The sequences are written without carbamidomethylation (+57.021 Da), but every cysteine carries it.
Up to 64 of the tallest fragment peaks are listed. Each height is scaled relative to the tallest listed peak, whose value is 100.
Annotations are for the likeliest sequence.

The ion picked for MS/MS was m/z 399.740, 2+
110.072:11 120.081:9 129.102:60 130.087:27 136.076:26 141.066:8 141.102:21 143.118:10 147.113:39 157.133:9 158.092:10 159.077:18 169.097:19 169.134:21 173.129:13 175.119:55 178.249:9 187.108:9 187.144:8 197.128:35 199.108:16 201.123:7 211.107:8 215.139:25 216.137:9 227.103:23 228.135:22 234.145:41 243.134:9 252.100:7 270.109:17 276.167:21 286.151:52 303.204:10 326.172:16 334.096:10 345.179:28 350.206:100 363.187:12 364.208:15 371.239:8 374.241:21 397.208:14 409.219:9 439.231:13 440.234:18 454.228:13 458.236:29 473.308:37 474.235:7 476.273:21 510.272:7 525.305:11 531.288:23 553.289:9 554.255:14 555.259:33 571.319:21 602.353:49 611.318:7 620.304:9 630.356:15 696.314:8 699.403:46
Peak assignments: 147.113 [y1]; 303.204 [y3]; 374.241 [y4]; 473.308 [y5]; 602.353 [y6]; 699.403 [y7]; 350.206 [y7^2]; 197.128 [b2]; 326.172 [b3]; 129.102 [y1-18]; 130.087 [y1-17]; 169.134 [a2]; 228.135 [int(VAG)]; 397.208 [int(PEVA)]; 454.228 [int(PEVAG)]
Candidates, best first:
  VPEVAGVK - confident
PTMs: none
Chemical formula: C36H63N9O11
Calculated mass: 797.4647 Da
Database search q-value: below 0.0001
Order taken from the database: G6-V7

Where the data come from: The specimen is from Moorella thermoacetica ATCC 39073. Proteins were subjected to digestion with trypsin. Mass spectrometer: Orbitrap Fusion Lumos. Fragmentation method: HCD.